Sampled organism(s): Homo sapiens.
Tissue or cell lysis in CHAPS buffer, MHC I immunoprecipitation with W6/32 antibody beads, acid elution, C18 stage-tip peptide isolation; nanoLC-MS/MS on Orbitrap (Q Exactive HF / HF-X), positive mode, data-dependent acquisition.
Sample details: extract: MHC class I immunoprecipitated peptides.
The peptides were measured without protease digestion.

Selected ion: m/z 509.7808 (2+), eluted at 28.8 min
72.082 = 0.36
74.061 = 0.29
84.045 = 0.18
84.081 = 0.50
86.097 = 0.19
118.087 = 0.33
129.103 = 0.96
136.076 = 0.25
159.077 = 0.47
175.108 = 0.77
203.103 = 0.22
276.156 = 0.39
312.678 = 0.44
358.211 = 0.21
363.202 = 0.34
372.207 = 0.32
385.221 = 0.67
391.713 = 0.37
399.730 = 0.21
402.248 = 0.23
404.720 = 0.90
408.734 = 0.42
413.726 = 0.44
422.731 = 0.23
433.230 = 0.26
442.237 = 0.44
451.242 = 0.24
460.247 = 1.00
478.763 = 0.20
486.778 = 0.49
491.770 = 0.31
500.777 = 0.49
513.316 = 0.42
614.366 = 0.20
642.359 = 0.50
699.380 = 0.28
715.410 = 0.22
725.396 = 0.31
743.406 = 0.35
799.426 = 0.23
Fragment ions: 118.09 = y1 +V; 175.11 = y2 +G; 276.16 = y3 +T; 385.22 = b3 +RLD; 513.32 = b4 +K; 642.36 = b5 +E; 743.41 = b6 +T; 372.21 = b6 2+; 422.73 = b7 2+ +T; 451.24 = b8 2+ +G; 312.68 = b5-H2O 2+; 725.40 = b6-H2O; 363.20 = b6-H2O 2+; 413.73 = b7-H2O 2+; 442.24 = b8-H2O 2+; 614.37 = a5; 715.41 = a6; 500.78 = parent-H2O 2+; 159.08 = internal-TG; 203.10 = internal-TT; 72.08 = imm. V; 74.06 = imm. T; 84.05 = imm. E-H2O; 84.08 = imm. K-NH3; 86.10 = imm. L/I
Interpretation: RLDKETTGV 0.99
Mods: none; Chemical formula: C42H75N13O16; Error: +1.5 ppm; Cleavages seen: 6 of 8; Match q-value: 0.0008; Protein's organism: Homo sapiens; Neutral mass: 1017.547 Da; Residues whose order the peaks leave open: R1-D3